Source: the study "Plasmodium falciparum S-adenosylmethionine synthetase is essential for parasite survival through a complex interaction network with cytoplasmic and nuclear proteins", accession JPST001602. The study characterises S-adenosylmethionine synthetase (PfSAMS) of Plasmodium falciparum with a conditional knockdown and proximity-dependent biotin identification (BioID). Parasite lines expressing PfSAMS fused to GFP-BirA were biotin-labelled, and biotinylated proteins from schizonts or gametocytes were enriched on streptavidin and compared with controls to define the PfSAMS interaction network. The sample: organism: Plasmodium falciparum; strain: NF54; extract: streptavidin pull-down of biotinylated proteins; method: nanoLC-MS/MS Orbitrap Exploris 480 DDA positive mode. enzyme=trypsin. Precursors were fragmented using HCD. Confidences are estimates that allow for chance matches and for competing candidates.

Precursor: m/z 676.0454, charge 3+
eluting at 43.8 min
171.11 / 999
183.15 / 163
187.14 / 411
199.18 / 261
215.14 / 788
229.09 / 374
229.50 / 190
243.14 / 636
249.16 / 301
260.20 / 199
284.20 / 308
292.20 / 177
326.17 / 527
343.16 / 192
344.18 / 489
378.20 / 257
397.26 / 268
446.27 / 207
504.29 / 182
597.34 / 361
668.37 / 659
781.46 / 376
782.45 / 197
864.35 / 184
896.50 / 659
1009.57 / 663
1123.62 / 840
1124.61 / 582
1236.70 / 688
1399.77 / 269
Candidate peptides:
1) AVLETLYINLDLAAEHLK	confident, 99%
Formula: C93H152N22O28 | Calculated monoisotopic mass: 2025.1146 Da | Precursor mass error: -0.1 ppm | Share of listed intensity explained: 76% | Backbone bonds with an ion: 12 of 17 | Precursor neutral mass: 2025.114 Da
Peak identities: 171.11 = b(2), 187.14 = internal TL-CO, 215.14 = internal TL, 243.14 = internal LE, 260.20 = y(2), 284.20 = b(3), 326.17 = y(6)-NH3++, 344.18 = internal LET, 378.20 = internal TLY, 397.26 = y(3), 597.34 = y(5), 668.37 = y(6), 781.46 = y(7), 896.50 = y(8), 1009.57 = y(9), 1123.62 = y(10), 1236.70 = y(11), 1399.77 = y(12)